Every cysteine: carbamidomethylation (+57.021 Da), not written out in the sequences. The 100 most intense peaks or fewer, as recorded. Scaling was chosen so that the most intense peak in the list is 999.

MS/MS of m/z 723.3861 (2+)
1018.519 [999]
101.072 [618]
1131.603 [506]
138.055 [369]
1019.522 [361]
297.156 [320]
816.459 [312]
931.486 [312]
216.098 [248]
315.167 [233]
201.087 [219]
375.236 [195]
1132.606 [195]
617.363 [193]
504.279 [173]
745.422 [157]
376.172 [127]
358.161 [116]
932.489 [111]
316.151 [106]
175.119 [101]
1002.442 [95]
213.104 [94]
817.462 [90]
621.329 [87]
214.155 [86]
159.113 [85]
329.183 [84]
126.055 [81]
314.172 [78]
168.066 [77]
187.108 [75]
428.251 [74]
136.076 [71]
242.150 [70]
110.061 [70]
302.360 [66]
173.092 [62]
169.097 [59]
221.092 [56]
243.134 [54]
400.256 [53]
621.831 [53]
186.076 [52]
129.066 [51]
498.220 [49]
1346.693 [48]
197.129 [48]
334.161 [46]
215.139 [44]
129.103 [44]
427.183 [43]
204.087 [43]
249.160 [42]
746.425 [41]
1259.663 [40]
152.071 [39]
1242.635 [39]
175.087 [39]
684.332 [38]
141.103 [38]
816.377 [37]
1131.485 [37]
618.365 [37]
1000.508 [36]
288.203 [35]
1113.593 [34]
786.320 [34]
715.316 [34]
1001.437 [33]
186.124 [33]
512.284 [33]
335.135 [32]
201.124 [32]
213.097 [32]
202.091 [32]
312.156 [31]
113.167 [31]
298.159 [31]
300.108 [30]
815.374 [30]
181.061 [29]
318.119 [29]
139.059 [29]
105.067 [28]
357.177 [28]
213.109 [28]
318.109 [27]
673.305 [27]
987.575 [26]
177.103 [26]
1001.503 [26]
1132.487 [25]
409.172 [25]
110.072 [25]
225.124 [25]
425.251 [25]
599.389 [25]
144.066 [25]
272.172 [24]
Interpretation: VSQLSDAQLESLR
Posterior probability: 99%
Modified residues: none
Error: +3.8 ppm
Cleavages seen: 12 of 12
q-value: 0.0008
Protein: Small ribosomal subunit protein uS13 (rpsM, Q5ZYM1)
Residues: 45-57
Observed mass: 1444.758 Da
Order not shown by the fragments: none
Assignments:
immonium Q 101.072
a2+ 159.113
b2-H2O+ 169.097
y1+ 175.119
b2+ 187.108
int. LS 201.124
int. QL-CO 214.155
int. LE-CO 215.139
int. SQ 216.098
int. LE-H2O 225.124
int. QL 242.150
int. LE 243.134
y2+ 288.203
b3-H2O+ 297.156
b3-H2O+ M+1 298.159
b3+ 315.167
int. LSD 316.151
int. SQL 329.183
y3+ 375.236
a4+ 400.256
b4+ 428.251
y4+ 504.279
y5+ 617.363
y5+ M+1 618.365
y11-H2O++ 621.329
y11-H2O++ M+1 621.831
y6+ 745.422
y6+ M+1 746.425
y7+ 816.459
y7+ M+1 817.462
y8+ 931.486
y8+ M+1 932.489
y9-H2O+ 1000.508
y9-H2O+ M+1 1001.503
y9+ 1018.519
y9+ M+1 1019.522
y10-H2O+ 1113.593
y10+ 1131.603
y10+ M+1 1132.606
y11-NH3+ 1242.635
y11+ 1259.663
y12+ 1346.693

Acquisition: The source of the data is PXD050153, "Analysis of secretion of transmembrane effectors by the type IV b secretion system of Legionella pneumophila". The analysed material came from Legionella pneumophila. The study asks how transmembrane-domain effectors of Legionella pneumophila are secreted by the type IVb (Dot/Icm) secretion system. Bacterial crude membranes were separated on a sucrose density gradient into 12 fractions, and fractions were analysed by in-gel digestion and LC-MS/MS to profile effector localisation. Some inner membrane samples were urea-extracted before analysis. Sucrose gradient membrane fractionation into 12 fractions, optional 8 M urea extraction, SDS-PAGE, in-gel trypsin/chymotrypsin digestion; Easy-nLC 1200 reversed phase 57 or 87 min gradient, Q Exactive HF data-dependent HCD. Proteolysis was carried out with trypsin. Which fragmentation method? HCD.